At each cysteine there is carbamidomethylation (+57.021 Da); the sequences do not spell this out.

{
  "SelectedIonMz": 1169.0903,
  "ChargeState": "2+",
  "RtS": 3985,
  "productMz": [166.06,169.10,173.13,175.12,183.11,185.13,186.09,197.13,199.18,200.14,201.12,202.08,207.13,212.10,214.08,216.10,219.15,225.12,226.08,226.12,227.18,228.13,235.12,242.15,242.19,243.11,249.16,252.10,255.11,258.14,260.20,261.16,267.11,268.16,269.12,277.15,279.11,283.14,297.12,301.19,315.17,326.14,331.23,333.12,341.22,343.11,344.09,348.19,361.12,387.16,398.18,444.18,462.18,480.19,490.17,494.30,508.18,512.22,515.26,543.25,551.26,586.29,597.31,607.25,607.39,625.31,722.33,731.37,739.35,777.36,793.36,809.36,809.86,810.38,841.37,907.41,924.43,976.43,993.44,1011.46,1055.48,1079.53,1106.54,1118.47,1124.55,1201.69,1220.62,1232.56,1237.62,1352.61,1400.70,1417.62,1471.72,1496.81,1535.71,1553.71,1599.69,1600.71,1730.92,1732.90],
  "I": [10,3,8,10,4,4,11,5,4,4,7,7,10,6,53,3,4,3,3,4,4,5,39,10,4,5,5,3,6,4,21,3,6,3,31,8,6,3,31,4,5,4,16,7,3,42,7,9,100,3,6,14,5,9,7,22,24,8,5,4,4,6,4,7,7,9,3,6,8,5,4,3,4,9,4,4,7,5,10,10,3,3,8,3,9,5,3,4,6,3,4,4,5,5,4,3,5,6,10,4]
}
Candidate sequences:
1. [Formyl]-NAM[Oxidation]FVPHYNLNANSIIYALK [possible, 45%]
2. [Formyl]-NAM[Oxidation]FVPHYNLNANSILYALK [possible, 45%]
Precursor neutral mass: 2336.166 Da
Ions assigned for the first candidate: y2 (260.20); y3 (331.23); y4 (494.30); y5 (607.39); y13 (1496.81); y15 (1730.92); b2 (214.08); b3 (361.12); b4 (508.18); b7 (841.37); b9 (1118.47); b14 2+ (809.36); y2-H2O (242.19); y11-H2O (1201.69); b3-CH4SO (297.12); b3-H2O (343.11); b3-NH3 (344.09); b4-CH4SO (444.18); b4-H2O (490.17); b5-CH4SO (543.25); b7-CH4SO (777.36); b14-CH4SO (1553.71); b14-H2O (1599.69); a2 (186.09); a3 (333.12); a4 (480.19); int. SI-CO (173.13); int. SI-H2O (183.11); int. AL (185.13); int. VP (197.13); int. II-CO (199.18); int. NL-CO (200.14); int. SI (201.12); int. NS (202.08); int. II (227.18); int. NL (228.13); int. PH (235.12); int. IY-CO (249.16); int. IY (277.15); int. NSI (315.17); int. IYA (348.19); int. NANS (387.16); int. PHY (398.18); int. PHYN (512.22); int. PHYNL (625.31); int. PHYNLN (739.35); b14 2+ isotope (809.86); b14-H2O isotope (1600.71)

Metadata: Digest: trypsin. Which fragmentation method? HCD.